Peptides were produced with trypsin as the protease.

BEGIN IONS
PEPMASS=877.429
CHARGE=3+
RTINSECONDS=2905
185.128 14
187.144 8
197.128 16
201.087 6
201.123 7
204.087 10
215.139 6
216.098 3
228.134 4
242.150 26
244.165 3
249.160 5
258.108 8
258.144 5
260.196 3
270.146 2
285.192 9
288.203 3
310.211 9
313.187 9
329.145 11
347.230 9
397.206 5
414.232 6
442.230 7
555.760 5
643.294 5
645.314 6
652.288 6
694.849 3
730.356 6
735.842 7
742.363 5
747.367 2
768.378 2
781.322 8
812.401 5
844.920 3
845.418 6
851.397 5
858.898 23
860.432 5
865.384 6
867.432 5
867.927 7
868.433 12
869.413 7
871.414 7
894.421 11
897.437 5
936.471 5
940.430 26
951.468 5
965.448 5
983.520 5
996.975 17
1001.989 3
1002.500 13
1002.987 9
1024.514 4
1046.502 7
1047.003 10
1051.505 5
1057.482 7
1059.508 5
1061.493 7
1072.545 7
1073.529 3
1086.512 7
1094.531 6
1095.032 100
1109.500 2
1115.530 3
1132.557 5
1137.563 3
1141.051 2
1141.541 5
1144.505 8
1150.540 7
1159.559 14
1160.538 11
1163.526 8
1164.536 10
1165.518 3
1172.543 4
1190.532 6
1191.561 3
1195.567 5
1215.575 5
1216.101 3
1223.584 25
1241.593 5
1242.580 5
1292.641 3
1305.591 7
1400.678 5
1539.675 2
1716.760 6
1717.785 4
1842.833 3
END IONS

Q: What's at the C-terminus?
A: It is lysine (K).

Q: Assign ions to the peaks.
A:
* 260.20 = y2+
* 347.23 = y3+
* 897.44 = y8+
* 1057.48 = y9+
* 1716.76 = y14+
* 858.90 = y14++
* 940.43 = y15++
* 996.98 = y16++
* 1046.50 = y17++
* 1095.03 = y18++
* 1159.56 = y19++
* 1223.58 = y21++
* 185.13 = b2+
* 242.15 = b3+
* 313.19 = b4+
* 442.23 = b5+
* 867.43 = b15++
* 1242.58 = b22++
* 1086.51 = y18-NH3++
* 1150.54 = y19-H2O++
* 285.19 = a4+
* 414.23 = a5+
* 871.41 = precursor-H2O+++
* 197.13 = internal-PV
* 201.09 = internal-AE
* 201.12 = internal-IS
* 258.11 = internal-GAE
* 310.21 = internal-PVI
* 397.21 = internal-AEPV
* 867.93 = b15++ M+1
* 868.43 = b15++ M+2
* 1047.00 = y17++ M+1

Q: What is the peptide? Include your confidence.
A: {"ALGAEPVIYPYRNEC(cam)C(cam)GGYISLK": 0.99}

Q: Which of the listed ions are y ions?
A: y2, y3, y8, y9, y14, y15, y16, y17, y18, y19 and y21.

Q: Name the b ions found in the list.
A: b2, b3, b4, b5, b15 and b22.